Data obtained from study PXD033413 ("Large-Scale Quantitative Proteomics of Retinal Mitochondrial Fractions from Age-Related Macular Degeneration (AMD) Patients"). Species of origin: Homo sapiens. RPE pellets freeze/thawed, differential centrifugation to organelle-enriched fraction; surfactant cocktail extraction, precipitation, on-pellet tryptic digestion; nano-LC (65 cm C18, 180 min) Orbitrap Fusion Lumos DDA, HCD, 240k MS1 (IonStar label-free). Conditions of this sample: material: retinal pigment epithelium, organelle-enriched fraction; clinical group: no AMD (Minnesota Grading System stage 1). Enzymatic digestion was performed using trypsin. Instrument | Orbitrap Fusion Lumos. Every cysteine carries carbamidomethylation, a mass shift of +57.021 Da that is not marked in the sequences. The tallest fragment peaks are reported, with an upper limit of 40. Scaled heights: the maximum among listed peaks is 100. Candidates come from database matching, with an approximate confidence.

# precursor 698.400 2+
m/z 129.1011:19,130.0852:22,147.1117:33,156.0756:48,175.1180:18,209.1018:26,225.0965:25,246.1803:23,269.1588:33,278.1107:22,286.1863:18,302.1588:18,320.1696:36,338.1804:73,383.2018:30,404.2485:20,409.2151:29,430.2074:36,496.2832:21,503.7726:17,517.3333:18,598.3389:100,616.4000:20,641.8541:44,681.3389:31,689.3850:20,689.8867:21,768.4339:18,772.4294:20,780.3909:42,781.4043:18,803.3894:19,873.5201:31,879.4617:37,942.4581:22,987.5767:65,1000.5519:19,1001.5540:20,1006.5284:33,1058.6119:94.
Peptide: LSHANSAVVLSAVK [near certain]
Mods: none; Monoisotopic mass: 1394.7882 Da; Explained intensity: 61%; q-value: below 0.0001; Precursor neutral mass: 1394.785 Da; Stretches of unproven order: N5-V8, S11-A12
Fragment matches:
m/z 129.1011:19 "y1-H2O",130.0852:22 "y1-NH3",147.1117:33 "y1",156.0756:48 "n/a",175.1180:18 "n/a",209.1018:26 "internal HA",225.0965:25 "internal SH",246.1803:23 "y2",269.1588:33 "n/a",278.1107:22 "n/a",286.1863:18 "n/a",302.1588:18 "n/a",320.1696:36 "b3-H2O",338.1804:73 "b3",383.2018:30 "n/a",404.2485:20 "y4",409.2151:29 "b4",430.2074:36 "n/a",496.2832:21 "n/a",503.7726:17 "n/a",517.3333:18 "y5",598.3389:100 "y12^2",616.4000:20 "y6",641.8541:44 "y13^2",681.3389:31 "n/a",689.3850:20 "precursor-H2O^2",689.8867:21 "precursor-NH3^2",768.4339:18 "n/a",772.4294:20 "n/a",780.3909:42 "b8",781.4043:18 "n/a",803.3894:19 "n/a",873.5201:31 "n/a",879.4617:37 "b9",942.4581:22 "n/a",987.5767:65 "y10",1000.5519:19 "n/a",1001.5540:20 "n/a",1006.5284:33 "n/a",1058.6119:94 "y11".